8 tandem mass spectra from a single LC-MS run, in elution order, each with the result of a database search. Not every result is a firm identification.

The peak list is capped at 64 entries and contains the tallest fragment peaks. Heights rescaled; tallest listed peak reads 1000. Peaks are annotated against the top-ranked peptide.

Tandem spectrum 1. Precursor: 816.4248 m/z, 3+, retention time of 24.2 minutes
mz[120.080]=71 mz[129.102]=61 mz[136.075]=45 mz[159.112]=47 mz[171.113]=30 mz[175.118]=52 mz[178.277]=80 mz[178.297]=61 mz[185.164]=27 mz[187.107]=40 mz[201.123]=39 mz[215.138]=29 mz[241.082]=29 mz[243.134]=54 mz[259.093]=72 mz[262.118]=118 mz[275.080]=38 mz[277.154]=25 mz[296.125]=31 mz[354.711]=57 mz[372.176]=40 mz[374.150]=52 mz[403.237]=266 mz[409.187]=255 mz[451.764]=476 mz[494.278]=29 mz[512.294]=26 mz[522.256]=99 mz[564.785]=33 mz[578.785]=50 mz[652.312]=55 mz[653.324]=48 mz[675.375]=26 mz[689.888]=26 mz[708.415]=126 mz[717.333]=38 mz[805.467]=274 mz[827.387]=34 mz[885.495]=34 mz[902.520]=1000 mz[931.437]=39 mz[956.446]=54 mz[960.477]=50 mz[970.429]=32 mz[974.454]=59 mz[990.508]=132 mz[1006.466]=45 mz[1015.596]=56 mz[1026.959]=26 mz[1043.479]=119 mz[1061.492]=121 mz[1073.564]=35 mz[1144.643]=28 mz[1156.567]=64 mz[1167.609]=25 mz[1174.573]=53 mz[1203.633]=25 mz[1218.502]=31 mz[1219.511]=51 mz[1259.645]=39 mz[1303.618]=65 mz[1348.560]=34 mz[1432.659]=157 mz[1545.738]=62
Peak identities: 175.12 y1 +R | 512.29 y4 +HLS | 708.42 y6 +PV | 354.71 y6²⁺ | 805.47 y7 +P | 403.24 y7²⁺ | 902.52 y8 +P | 451.76 y8²⁺ | 1015.60 y9 +L | 1144.64 y10 +E | 187.11 b2 +SV | 653.32 b6 | 827.39 b8 +SS | 974.45 b9 +F | 1061.49 b10 +S | 1174.57 b11 +L | 1303.62 b12 +E | 652.31 b12²⁺ | 1432.66 b13 +E | 1545.74 b14 +L | 494.28 y4-H2O | 885.50 y8-NH3 | 956.45 b9-H2O | 1043.48 b10-H2O | 1156.57 b11-H2O | 578.79 b11-H2O²⁺ | 159.11 a2 | 201.12 internal SL | 215.14 internal LE-CO | 241.08 internal EE-H2O | 243.13 internal LE | 259.09 internal EE | 372.18 internal LEE | 120.08 Imm-F
Proposed peptide: SVLDHTSSFSLEELPPPVHLSR
Reliability: 99%
Other contenders: none found
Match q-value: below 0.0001
From protein: Tudor domain-containing protein 7 (Tdrd7, Q8K1H1)
Order not shown by the fragments: S1-V2, L3-T6, P17-V18, H19-S21

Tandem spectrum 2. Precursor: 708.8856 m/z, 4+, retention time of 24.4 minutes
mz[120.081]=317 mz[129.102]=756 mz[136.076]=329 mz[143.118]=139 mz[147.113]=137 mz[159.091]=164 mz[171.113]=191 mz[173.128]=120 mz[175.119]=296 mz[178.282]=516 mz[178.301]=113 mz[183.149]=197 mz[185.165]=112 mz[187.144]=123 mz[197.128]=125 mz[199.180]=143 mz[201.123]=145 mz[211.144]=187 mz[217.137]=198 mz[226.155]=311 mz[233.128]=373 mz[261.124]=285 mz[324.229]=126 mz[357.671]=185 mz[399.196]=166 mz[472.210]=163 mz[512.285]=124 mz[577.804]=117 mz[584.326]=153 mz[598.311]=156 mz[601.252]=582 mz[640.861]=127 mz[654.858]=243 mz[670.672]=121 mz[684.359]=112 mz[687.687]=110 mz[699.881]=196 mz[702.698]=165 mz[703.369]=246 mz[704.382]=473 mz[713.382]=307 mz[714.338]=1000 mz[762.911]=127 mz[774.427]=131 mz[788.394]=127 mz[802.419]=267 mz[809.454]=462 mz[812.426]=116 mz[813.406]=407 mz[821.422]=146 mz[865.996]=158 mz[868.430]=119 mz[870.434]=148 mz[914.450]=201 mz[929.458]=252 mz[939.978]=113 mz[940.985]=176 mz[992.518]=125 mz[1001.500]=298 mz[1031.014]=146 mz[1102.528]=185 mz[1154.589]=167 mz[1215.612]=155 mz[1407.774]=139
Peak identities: 175.12 y1 +R | 472.21 y3 +C(cam)H | 601.25 y4 +E | 714.34 y5 +I | 357.67 y5²⁺ | 813.41 y6 +V | 914.45 y7 +T | 1001.50 y8 +S | 1102.53 y9 +T | 1215.61 y10 +L | 713.38 y12²⁺ +PI | 762.91 y13²⁺ +V | 702.70 y18³⁺ | 774.43 y20³⁺ +SK | 171.11 b2 +VA | 399.20 b4 +NN | 512.29 b5 +I | 598.31 b11²⁺ | 654.86 b12²⁺ +I | 1407.77 b13 +V | 704.38 b13²⁺ | 809.45 b15²⁺ +PI | 866.00 b16²⁺ +L | 143.12 a2 | 173.13 internal IS-CO | 183.15 internal PI-CO | 197.13 internal VP | 201.12 internal IS | 211.14 internal PI | 324.23 internal PIL | 120.08 Imm-F
Proposed peptide: VANNISKFPSHIVPILTSTVIEC(cam)HR
Reliability: 99%
Other contenders: none found
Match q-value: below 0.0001
From protein: WD repeat-containing protein 19 (Wdr19, Q3UGF1)
Order not shown by the fragments: V1-A2, S6-K7, F8-H11, P14-I15, C23-H24

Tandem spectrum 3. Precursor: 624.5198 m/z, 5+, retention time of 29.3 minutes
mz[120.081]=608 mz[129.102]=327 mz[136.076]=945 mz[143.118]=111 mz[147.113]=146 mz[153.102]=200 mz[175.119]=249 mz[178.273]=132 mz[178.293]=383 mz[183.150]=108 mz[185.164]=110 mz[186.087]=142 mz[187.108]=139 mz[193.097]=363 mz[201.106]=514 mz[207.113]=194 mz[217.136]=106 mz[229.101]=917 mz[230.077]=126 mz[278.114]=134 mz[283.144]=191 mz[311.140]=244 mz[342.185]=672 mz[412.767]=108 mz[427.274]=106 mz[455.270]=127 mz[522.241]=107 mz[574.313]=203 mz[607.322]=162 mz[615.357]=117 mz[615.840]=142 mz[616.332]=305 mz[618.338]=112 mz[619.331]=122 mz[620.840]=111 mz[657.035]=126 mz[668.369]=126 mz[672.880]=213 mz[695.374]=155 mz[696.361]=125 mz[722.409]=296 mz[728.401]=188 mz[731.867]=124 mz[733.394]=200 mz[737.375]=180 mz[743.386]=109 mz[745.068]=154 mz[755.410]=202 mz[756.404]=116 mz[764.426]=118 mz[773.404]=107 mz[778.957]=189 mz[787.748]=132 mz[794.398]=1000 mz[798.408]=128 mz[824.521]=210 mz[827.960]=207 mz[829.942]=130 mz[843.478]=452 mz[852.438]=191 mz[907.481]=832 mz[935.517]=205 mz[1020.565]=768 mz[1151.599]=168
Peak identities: 147.11 y1 +K | 843.48 y7 | 764.43 y13²⁺ | 935.52 y16²⁺ +DVQ | 657.04 y17³⁺ +V | 695.37 y18³⁺ +D | 733.39 y19³⁺ +N | 787.75 y20³⁺ +Y | 278.11 b3 +GYG | 129.10 y1-H2O | 193.10 a2 | 120.08 Imm-F | 136.08 Imm-Y
Proposed peptide: GYGFVSFYNDVDVQKIVESQINFHGKK
Reliability: 90%
Other contenders: none found
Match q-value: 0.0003
From protein: Deleted in azoospermia-like (Dazl, Q64368)
Order not shown by the fragments: G1-G3, F4-F7, D12-Q14, K15-Q20, I21-K26

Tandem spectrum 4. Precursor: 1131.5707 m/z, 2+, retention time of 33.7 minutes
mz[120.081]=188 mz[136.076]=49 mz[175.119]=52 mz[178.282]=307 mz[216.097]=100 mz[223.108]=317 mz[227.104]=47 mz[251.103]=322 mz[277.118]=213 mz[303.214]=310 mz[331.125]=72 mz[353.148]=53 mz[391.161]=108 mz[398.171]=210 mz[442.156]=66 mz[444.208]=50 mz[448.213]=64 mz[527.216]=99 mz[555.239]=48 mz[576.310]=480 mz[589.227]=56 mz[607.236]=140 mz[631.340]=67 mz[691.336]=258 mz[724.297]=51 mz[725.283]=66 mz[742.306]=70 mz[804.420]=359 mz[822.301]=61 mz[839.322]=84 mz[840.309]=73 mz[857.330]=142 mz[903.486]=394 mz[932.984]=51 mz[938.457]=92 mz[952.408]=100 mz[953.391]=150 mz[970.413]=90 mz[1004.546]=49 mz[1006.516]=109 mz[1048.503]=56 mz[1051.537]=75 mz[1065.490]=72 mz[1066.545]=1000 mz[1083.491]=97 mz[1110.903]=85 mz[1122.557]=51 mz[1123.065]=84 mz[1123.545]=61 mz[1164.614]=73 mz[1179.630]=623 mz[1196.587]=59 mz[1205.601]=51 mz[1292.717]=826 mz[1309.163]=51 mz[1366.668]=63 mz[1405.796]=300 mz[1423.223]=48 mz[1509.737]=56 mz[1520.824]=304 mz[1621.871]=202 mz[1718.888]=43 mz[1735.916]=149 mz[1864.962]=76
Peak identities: 303.21 y2 +RK | 576.31 y5 +SAD | 691.34 y6 +D | 804.42 y7 +I | 903.49 y8 +V | 1066.55 y9 +Y | 1179.63 y10 +I | 1292.72 y11 +L | 1405.80 y12 +I | 1520.82 y13 +D | 1621.87 y14 +T | 1735.92 y15 +N | 1864.96 y16 +E | 932.98 y16²⁺ | 1006.52 y17²⁺ +F | 251.10 b2 +SY | 398.17 b3 +F | 527.22 b4 +E | 742.31 b6 +NT | 857.33 b7 +D | 970.41 b8 +I | 1083.49 b9 +L | 1196.59 b10 +I | 1718.89 y15-NH3 | 724.30 b6-H2O | 725.28 b6-NH3 | 839.32 b7-H2O | 840.31 b7-NH3 | 952.41 b8-H2O | 953.39 b8-NH3 | 1065.49 b9-H2O | 223.11 a2 | 1122.56 parent-H2O²⁺ | 1123.07 parent-NH3²⁺ | 216.10 internal NT | 277.12 internal FE | 331.13 internal NTD | 391.16 internal FEN | 444.21 internal NTDI | 120.08 Imm-F | 136.08 Imm-Y
Proposed peptide: SYFENTDILIYVIDSADRK
Reliability: 99%
Other contenders: none found
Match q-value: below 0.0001
From protein: ADP-ribosylation factor-like protein 3 (Arl3, Q9WUL7)
Order not shown by the fragments: S1-Y2, S15-D17, R18-K19

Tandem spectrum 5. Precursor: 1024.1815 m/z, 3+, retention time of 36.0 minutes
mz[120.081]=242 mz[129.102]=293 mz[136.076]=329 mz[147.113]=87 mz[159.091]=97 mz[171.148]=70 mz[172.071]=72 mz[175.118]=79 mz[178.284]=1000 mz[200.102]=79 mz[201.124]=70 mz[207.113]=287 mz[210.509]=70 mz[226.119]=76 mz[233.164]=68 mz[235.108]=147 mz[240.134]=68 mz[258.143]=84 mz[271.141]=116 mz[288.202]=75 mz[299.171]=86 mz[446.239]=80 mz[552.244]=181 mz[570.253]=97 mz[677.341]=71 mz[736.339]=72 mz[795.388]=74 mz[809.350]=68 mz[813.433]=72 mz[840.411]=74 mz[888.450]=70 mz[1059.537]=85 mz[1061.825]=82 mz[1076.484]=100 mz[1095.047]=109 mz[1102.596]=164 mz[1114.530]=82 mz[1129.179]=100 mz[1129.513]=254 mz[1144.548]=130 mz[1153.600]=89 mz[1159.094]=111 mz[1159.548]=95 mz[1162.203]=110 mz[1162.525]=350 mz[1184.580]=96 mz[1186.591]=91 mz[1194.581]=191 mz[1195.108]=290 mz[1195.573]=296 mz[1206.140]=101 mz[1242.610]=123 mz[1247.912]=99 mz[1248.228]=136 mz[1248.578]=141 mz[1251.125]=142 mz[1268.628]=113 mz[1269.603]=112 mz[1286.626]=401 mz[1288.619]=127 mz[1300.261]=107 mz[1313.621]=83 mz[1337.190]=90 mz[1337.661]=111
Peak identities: 147.11 y1 +K | 446.24 y4 +NAN | 1286.63 y11 | 1059.54 y18²⁺ | 1095.05 y19²⁺ +A | 1159.09 y20²⁺ +Q | 1194.58 y21²⁺ +A | 1251.13 y22²⁺ +I | 1337.19 y24²⁺ +TA | 235.11 b2 +SF | 570.25 b5 +YTA | 129.10 y1-H2O | 1268.63 y11-H2O | 1269.60 y11-NH3 | 1242.61 y22-NH3²⁺ | 552.24 b5-H2O | 207.11 a2 | 271.14 internal AQA | 120.08 Imm-F | 136.08 Imm-Y
Proposed peptide: SFYTAIAQAFLSNEKLPNLDC(cam)IQNANK
Reliability: 90%
Other contenders: none found
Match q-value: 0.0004
From protein: E3 ubiquitin-protein ligase UBR5 (Ubr5, Q80TP3)
Order not shown by the fragments: S1-F2, T4-A5, F10-L16, P17-Q23, N24-N26

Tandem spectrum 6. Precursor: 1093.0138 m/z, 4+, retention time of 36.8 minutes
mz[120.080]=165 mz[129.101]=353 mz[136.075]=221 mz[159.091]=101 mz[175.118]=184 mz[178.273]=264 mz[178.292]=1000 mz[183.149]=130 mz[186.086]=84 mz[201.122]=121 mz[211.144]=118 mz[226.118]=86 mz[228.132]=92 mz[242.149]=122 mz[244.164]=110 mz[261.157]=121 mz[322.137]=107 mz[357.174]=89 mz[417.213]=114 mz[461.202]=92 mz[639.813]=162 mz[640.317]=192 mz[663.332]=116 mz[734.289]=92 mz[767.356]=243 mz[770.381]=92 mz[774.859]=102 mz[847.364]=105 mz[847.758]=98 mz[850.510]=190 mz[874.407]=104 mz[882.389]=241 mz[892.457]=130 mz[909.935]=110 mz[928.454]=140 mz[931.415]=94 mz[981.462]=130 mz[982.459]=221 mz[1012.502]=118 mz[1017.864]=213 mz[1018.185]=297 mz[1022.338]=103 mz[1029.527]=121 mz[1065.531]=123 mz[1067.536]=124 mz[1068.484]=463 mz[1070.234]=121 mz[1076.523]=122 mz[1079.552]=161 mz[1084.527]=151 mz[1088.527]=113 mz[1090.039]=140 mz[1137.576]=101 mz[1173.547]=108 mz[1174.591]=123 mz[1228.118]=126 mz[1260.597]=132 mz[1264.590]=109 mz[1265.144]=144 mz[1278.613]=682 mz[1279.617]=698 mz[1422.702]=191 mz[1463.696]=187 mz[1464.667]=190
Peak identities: 175.12 y1 +R | 767.36 y5 | 882.39 y6 +D | 981.46 y7 +V | 1068.48 y8 +S | 1278.61 y10 +PI | 639.81 y10²⁺ | 1463.70 y12 +GQ | 322.14 b3 +GYT | 663.33 b6 +LVE | 1260.60 y10-H2O | 417.21 b4-H2O | 357.17 internal QDL | 120.08 Imm-F | 136.08 Imm-Y | 159.09 Imm-W | 640.32 y10²⁺ iso1 | 1279.62 y10 iso1
Proposed peptide: GYTLVEYETYKEAQAAMEGLNGQDLMGQPISVDWC(cam)FVR
Reliability: 60%
Other contenders: none found

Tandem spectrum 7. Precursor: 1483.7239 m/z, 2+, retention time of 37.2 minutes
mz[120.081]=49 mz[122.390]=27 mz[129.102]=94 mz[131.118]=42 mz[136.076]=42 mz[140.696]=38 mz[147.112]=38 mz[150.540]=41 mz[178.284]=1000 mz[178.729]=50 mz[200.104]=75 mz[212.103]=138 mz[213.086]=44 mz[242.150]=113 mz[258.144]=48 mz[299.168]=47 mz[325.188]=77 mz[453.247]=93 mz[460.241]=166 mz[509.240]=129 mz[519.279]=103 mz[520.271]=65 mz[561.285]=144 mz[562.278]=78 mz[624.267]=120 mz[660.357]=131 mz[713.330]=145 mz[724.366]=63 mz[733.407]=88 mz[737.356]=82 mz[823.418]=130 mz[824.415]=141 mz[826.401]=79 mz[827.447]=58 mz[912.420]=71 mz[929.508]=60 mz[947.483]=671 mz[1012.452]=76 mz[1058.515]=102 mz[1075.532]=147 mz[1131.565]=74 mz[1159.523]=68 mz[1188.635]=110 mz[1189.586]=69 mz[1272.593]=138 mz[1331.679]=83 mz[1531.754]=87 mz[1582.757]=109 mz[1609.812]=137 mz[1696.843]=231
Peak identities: 147.11 y1 +K | 509.24 y4 +TC(cam)T | 624.27 y5 +D | 737.36 y6 +I | 947.48 y8 +PI | 1075.53 y9 +Q | 1188.64 y10 +L | 827.45 b7 | 129.10 y1-H2O | 1058.52 y9-NH3 | 120.08 Imm-F
Proposed peptide: LLEETQLDMSEFDNLLQPIIDTC(cam)TK
Reliability: 90%
Other contenders: none found
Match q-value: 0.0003
From protein: Calcium homeostasis endoplasmic reticulum protein (Cherp, Q8CGZ0)
Order not shown by the fragments: L1-L7, D8-L15, P18-I19, T22-T24

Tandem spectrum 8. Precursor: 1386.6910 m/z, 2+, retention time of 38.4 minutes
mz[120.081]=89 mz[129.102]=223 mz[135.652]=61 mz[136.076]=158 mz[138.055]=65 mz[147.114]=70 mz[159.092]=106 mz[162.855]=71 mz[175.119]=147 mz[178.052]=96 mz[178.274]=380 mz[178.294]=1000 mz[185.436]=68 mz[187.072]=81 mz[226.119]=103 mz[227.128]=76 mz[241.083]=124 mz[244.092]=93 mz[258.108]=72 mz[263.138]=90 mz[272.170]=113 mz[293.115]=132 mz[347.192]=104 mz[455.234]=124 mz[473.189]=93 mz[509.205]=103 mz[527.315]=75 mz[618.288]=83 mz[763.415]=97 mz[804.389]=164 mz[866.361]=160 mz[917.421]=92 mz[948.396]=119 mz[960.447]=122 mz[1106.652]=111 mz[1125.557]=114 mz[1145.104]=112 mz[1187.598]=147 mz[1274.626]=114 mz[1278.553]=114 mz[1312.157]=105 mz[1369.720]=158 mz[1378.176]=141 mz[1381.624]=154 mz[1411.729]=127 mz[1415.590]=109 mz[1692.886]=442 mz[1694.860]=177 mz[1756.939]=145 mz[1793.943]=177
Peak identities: 147.11 y1 +K | 347.19 y3 +AE | 1411.73 y12 | 1692.89 y15 +PAI | 1793.94 y16 +T | 263.14 b2 +YV | 509.21 b4 +MD | 866.36 b7 +VEE | 129.10 y1-H2O | 1378.18 parent-NH3²⁺ | 473.19 internal DVEE | 120.08 Imm-F | 136.08 Imm-Y
Proposed peptide: YVMDVEEITPAIVETFVNDFLAEK
Reliability: 90%
Other contenders: none found
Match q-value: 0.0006
From protein: Nucleoredoxin (Nxn, P97346)
Order not shown by the fragments: Y1-V2, M3-D4, V5-E7, P10-I12, V13-L21, A22-E23

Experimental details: Sample source (organism): Mus musculus. Adult mouse testis lysate in nondenaturing buffer; IP with anti-SMG6, anti-SMG7 or rabbit IgG on Dynabeads Protein G; washed; nanoLC (C18, 30 min gradient) Orbitrap MS with HCD data-dependent acquisition. Conditions of this sample: material: chromatoid body from testis; genotype: Smg6 germ-cell conditional knockout (Ngn3-Cre); extract: DDX4 immunoprecipitation (chromatoid body isolation). Proteins were digested with trypsin. Spectra were acquired by HCD fragmentation; the instrument was LTQ Orbitrap Elite.